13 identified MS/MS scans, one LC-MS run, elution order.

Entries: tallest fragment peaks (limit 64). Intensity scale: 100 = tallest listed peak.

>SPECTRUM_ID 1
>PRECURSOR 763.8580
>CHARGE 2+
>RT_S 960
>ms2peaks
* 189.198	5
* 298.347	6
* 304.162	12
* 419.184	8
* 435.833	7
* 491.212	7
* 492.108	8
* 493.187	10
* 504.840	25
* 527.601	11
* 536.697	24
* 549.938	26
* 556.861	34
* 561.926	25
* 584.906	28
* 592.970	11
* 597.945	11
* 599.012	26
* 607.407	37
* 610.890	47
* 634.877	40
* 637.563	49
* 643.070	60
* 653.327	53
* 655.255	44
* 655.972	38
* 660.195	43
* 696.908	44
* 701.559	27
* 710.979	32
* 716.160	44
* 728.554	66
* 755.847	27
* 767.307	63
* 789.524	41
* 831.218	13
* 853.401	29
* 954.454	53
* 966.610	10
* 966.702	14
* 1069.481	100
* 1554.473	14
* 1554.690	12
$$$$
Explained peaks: 304.162 is y2, 853.401 is y7, 954.454 is y8, 1069.481 is y9
Peptide matches:
1) TNNKDTAFTTEER (prob. 90%)
Mods: none
Precursor neutral mass: 1525.701 Da

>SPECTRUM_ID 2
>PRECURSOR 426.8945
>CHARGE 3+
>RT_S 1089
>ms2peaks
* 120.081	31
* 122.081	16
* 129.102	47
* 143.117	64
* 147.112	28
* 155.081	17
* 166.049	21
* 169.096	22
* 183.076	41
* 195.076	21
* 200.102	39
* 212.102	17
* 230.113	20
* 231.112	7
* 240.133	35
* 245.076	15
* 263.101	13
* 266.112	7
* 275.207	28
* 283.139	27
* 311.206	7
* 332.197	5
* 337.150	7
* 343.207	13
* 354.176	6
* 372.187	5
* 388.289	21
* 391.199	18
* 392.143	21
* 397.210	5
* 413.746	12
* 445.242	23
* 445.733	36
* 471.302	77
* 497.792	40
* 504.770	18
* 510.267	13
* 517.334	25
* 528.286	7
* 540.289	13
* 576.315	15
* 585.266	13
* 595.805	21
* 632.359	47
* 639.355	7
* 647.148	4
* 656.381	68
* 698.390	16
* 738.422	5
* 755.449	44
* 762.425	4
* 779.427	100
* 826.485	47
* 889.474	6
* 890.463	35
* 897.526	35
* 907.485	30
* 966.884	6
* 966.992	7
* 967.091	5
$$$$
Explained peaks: 147.112 is y1, 275.207 is y2, 388.289 is y3, 517.334 is y4, 632.359 is y5, 779.427 is y6, 907.485 is y7, 504.770 is y8^2+, 540.289 is y9^2+, 200.102 is b2, 372.187 is b4, 129.102 is y1-18, 889.474 is y7-18, 890.463 is y7-17, 445.242 is y7-18^2+, 445.733 is y7-17^2+, 595.805 is y10-17^2+, 183.076 is b2-17, 354.176 is b4-18, 392.143 is int FDE, 120.081 is F immonium
Peptide matches:
1) AQATQFDEIKK (prob. 99%)
Mods: none
Precursor neutral mass: 1277.662 Da

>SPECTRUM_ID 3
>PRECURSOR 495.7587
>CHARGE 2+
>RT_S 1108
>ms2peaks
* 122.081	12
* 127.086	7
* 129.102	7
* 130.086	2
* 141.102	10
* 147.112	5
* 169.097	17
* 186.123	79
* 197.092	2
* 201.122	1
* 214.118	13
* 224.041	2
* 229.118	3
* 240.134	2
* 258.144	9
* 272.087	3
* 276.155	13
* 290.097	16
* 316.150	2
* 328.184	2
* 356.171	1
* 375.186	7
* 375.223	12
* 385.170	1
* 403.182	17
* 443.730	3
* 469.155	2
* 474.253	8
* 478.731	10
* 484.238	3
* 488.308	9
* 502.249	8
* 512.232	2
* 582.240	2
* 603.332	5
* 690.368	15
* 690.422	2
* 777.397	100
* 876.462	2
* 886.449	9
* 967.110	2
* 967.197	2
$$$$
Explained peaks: 147.112 is y1, 276.155 is y2, 375.223 is y3, 488.308 is y4, 603.332 is y5, 690.368 is y6, 777.397 is y7, 876.462 is y8, 214.118 is b2, 129.102 is y1-18, 130.086 is y1-17, 258.144 is y2-18, 197.092 is b2-17, 186.123 is a2, 201.122 is int DL-28, 229.118 is int DL, 272.087 is int SSD-18, 290.097 is int SSD, 316.150 is int SDL, 328.184 is int DLV, 403.182 is int SSDL
Peptide matches:
1) NVSSDLVEK (prob. 99%)
Mods: none
Precursor neutral mass: 989.503 Da

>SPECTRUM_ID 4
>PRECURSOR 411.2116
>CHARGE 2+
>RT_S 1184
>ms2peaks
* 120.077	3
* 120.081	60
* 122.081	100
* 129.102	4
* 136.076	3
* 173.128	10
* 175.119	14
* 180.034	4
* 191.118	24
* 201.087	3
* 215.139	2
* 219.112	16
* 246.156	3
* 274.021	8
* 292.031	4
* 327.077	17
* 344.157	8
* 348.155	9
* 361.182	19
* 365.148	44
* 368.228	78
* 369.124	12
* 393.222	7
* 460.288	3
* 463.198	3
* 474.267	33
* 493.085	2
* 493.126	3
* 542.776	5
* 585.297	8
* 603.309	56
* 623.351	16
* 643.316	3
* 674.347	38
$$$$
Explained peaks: 175.119 is y1, 361.182 is y3, 474.267 is y4, 603.309 is y5, 674.347 is y6, 219.112 is b2, 348.155 is b3, 344.157 is y3-17, 585.297 is y5-18, 191.118 is a2, 201.087 is int AE, 120.081 is F immonium
Peptide matches:
1) FAEIGER (prob. 99%)
Mods: none
Precursor neutral mass: 820.409 Da

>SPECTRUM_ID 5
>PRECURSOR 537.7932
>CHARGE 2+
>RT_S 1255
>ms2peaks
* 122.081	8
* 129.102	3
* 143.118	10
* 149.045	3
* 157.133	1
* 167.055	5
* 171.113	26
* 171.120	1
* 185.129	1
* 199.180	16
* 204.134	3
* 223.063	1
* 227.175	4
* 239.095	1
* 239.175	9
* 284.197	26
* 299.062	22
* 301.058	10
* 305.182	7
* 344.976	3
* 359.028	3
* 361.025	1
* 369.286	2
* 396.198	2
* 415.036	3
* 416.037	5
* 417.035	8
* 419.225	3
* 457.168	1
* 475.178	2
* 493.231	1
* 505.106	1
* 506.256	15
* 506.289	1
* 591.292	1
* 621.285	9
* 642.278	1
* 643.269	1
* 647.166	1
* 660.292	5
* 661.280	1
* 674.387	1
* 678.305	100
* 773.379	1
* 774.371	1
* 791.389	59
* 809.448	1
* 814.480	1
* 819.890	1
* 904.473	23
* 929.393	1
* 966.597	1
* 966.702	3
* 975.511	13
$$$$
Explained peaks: 204.134 is y2, 305.182 is y3, 419.225 is y4, 506.256 is y5, 621.285 is y6, 678.305 is y7, 791.389 is y8, 396.198 is y8^2+, 904.473 is y9, 975.511 is y10, 171.113 is b2, 284.197 is b3, 129.102 is y1-18, 660.292 is y7-18, 661.280 is y7-17, 773.379 is y8-18, 143.118 is a2, 157.133 is int AL-28, 185.129 is int AL, 199.180 is int LI-28, 227.175 is int LI
Peptide matches:
1) VALIGDSNTGK (prob. 99%)
Mods: none
Precursor neutral mass: 1073.572 Da

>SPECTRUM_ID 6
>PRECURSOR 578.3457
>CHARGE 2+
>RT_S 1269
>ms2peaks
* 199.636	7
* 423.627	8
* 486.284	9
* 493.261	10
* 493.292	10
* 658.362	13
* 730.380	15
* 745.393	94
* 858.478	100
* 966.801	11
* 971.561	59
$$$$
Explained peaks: 658.362 is y7, 745.393 is y8, 858.478 is y9, 971.561 is y10, 486.284 is y10^2+
Peptide matches:
1) ALLISGRPGSGK (prob. 90%)
Mods: none
Precursor neutral mass: 1154.677 Da

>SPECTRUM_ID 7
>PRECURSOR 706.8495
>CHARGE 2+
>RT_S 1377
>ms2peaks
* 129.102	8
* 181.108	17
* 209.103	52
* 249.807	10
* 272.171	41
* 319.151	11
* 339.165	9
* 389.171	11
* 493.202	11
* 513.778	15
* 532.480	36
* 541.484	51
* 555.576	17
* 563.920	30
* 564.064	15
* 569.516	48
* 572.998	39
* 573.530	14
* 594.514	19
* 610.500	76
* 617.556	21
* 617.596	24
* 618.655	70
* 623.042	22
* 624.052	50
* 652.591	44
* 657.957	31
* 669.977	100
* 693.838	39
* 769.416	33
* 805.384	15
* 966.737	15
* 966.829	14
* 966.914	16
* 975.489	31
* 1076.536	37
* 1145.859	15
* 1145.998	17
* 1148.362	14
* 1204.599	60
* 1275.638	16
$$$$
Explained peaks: 272.171 is y2, 805.384 is y6, 975.489 is y8, 1076.536 is y9, 1204.599 is y10, 1275.638 is y11, 209.103 is b2, 319.151 is b3-18, 181.108 is a2
Peptide matches:
1) HAQTGLEQFEPR (prob. 99%)
Mods: none
Precursor neutral mass: 1411.684 Da

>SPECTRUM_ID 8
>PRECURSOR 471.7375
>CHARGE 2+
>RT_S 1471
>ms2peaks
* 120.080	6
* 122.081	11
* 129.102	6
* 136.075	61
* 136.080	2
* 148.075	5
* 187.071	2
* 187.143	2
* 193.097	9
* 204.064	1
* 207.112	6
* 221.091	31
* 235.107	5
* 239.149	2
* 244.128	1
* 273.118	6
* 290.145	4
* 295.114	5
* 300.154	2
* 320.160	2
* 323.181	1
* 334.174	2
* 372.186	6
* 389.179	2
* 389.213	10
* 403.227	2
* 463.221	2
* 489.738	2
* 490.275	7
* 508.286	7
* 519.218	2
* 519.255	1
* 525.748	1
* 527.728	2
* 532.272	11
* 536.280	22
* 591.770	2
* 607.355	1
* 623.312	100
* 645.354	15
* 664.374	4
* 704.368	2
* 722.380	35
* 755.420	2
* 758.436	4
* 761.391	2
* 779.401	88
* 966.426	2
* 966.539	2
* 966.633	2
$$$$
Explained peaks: 290.145 is y2, 389.213 is y3, 536.280 is y4, 623.312 is y5, 722.380 is y6, 779.401 is y7, 221.091 is b2, 320.160 is b3, 273.118 is y2-17, 372.186 is y3-17, 519.255 is y4-17, 704.368 is y6-18, 761.391 is y7-18, 389.179 is b4-18, 193.097 is a2, 463.221 is p-17^2+, 207.112 is int SF-28, 235.107 is int SF, 244.128 is int GVS, 334.174 is int VSF, 490.275 is int SFVR, 120.080 is F immonium, 136.075 is Y immonium
Peptide matches:
1) YGVSFVRD (prob. 99%)
Mods: none
Precursor neutral mass: 941.460 Da

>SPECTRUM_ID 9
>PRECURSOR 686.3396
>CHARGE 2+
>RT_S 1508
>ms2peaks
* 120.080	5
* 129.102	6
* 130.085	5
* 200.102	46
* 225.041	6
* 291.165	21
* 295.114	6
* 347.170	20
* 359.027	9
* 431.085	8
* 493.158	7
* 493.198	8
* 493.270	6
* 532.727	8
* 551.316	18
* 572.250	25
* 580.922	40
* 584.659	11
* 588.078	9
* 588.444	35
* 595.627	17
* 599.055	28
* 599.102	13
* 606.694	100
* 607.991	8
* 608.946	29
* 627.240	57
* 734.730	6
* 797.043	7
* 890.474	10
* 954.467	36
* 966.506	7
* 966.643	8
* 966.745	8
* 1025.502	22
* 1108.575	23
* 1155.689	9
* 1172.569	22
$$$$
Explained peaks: 291.165 is y3, 551.316 is y5, 954.467 is y9, 1025.502 is y10, 1172.569 is y11, 200.102 is b2, 347.170 is b3, 129.102 is y1-18, 130.085 is y1-17, 890.474 is y9-64, 1108.575 is y11-64, 120.080 is F immonium
Peptide matches:
1) AQFAGM[Oxidation]QAFLSGK (prob. 90%)
Mods: oxidation on M6
Precursor neutral mass: 1370.665 Da

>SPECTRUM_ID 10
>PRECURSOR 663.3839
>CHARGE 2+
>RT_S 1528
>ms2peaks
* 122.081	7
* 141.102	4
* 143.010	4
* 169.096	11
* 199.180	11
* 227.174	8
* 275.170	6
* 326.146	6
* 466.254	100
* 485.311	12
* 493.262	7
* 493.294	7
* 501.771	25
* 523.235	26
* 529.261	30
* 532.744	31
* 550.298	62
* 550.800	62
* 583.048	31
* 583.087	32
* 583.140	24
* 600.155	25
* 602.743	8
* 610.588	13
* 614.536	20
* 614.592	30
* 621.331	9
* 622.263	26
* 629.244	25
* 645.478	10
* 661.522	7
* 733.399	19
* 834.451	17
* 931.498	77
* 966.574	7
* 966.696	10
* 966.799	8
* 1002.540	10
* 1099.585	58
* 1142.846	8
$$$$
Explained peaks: 733.399 is y6, 834.451 is y7, 931.498 is y8, 466.254 is y8^2+, 1002.540 is y9, 501.771 is y9^2+, 1099.585 is y10, 550.298 is y10^2+, 227.174 is b2, 493.262 is y9-17^2+, 199.180 is a2, 141.102 is int PA-28, 169.096 is int PA, 550.800 is y10^2+ isotope
Peptide matches:
1) LLPAPTGELMKR (prob. 90%)
Mods: none
Precursor neutral mass: 1324.753 Da

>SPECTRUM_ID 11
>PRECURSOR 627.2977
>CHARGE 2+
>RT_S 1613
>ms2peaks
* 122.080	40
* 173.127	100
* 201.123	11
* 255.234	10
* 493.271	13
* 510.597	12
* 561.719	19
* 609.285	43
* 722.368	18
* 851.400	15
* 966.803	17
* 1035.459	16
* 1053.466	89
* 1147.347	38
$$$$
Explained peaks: 609.285 is y5, 722.368 is y6, 851.400 is y7, 1053.466 is y9, 201.123 is b2, 1035.459 is y9-18, 173.127 is a2
Peptide matches:
1) SISDEIGEEFK (prob. 90%)
Mods: none
Precursor neutral mass: 1252.581 Da

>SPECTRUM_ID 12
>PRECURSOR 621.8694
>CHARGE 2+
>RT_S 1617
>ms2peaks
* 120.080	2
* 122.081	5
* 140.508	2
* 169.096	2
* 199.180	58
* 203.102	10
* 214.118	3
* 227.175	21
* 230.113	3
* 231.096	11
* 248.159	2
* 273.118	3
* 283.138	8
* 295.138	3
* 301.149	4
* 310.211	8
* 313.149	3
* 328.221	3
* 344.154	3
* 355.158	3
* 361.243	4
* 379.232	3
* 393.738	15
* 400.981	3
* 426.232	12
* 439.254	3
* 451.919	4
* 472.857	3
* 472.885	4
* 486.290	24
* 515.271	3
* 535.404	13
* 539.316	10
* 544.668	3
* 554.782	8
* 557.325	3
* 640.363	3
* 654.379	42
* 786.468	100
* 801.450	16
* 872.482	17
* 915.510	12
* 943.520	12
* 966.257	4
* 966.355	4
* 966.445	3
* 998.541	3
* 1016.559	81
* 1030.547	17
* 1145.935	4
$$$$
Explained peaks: 248.159 is y2, 361.243 is y3, 786.468 is y7, 393.738 is y7^2+, 915.510 is y8, 1016.559 is y9, 227.175 is b2, 328.221 is b3, 998.541 is y9-18, 310.211 is b3-18, 439.254 is b4-18, 199.180 is a2, 203.102 is int TE-28, 231.096 is int TE, 295.138 is int PSQ-18, 313.149 is int PSQ, 426.232 is int PSQI, 539.316 is int PSQIL, 640.363 is int PSQILT
Peptide matches:
1) LITEPSQILTK (prob. 99%)
Mods: none
Precursor neutral mass: 1241.724 Da

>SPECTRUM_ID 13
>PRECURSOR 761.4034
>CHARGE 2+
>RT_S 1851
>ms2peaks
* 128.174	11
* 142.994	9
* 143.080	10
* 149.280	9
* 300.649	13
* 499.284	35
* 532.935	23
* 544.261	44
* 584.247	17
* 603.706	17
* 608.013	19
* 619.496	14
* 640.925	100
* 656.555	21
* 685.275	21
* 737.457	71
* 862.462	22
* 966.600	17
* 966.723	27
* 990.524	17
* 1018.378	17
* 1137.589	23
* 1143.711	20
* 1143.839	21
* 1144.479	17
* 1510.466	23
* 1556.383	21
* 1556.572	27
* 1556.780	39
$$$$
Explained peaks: 499.284 is y5, 862.462 is y8, 990.524 is y9, 1137.589 is y10, 143.080 is b2
Peptide matches:
1) AAELFQSLYPSAPK (prob. 90%)
Mods: none
Precursor neutral mass: 1520.792 Da

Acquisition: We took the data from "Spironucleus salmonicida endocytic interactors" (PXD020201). Taxon: Spironucleus salmonicida. Experimental condition: extract: native anti-HA co-immunoprecipitation eluate. Digestion: trypsin. MS used: Orbitrap Fusion Lumos.